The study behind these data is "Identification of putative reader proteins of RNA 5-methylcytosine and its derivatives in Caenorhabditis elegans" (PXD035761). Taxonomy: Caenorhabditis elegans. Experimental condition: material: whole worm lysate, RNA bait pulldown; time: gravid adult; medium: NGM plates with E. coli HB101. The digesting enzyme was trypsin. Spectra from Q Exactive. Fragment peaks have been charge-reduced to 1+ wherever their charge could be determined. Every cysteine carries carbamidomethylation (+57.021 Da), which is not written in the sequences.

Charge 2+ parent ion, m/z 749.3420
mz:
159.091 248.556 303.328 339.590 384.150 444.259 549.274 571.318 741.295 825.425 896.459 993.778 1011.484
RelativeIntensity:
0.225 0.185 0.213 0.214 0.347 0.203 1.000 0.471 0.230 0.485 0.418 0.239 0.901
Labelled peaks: 549.274 y4, 825.425 y6 +YL, 896.459 y7 +A, 1011.484 y8 +D, 159.091 immonium W
Best match: DANWDAYLPNYR
Est. probability: 90%
Alternative assignments: -
Monoisotopic mass: 1496.6684 Da | Error: +0.7 ppm | Intensity explained: 59% | Bonds covered: 4 of 11 | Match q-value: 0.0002 | Observed mass: 1496.669 Da | Residues whose order the peaks leave open: D1-W4, Y7-L8, P9-R12